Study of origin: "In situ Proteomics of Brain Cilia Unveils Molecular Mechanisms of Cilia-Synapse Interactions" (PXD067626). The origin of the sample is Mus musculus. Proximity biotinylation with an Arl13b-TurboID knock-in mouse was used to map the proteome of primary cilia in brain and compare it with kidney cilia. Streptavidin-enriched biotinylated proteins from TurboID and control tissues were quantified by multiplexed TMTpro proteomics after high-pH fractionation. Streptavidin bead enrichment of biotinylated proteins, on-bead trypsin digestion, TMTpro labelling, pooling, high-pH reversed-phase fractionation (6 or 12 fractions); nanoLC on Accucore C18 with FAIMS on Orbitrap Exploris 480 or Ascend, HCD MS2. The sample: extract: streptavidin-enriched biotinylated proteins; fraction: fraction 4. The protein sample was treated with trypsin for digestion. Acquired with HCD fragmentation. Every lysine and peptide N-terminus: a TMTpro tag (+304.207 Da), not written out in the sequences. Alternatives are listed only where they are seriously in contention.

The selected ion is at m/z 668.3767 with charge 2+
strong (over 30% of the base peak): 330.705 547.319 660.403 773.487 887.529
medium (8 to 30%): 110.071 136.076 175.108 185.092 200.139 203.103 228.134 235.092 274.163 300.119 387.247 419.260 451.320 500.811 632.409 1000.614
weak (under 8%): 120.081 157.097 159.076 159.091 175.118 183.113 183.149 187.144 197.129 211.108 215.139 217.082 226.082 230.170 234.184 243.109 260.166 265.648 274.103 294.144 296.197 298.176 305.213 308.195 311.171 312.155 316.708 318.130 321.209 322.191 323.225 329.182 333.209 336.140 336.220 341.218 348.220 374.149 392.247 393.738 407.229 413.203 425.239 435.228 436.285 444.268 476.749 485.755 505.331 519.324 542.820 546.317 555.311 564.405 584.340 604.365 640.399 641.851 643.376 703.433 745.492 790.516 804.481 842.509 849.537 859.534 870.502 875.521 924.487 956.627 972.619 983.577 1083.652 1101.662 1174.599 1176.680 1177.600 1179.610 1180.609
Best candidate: NQILNLTTD
Confidence: 0.99
Matched intensity: 64%; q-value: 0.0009; Source protein: Keratin, type I cytoskeletal 10 (KRT10, P13645); Neutral mass: 1334.739 Da; Cleavage: one end was not made by the enzyme
Fragment ions:
* 235.092 = y2
* 336.140 = y3
* 419.260 = b1
* 547.319 = b2
* 660.403 = b3
* 773.487 = b4
* 887.529 = b5
* 1000.614 = b6
* 1101.662 = b7
* 217.082 = y2-H2O
* 318.130 = y3-H2O
* 643.376 = b3-NH3
* 870.502 = b5-NH3
* 1083.652 = b7-H2O
* 519.324 = a2
* 632.409 = a3
* 745.492 = a4
* 859.534 = a5
* 972.619 = a6
* 175.108 = internal-TT-CO
* 185.092 = internal-TT-H2O
* 187.144 = internal-LT-CO
* 197.129 = internal-LT-H2O
* 200.139 = internal-LN-CO
* 203.103 = internal-TT
* 215.139 = internal-LT
* 228.134 = internal-LN
* 311.171 = internal-NLT-H2O
* 329.182 = internal-NLT
* 341.218 = internal-ILN
* 305.213 = tag ion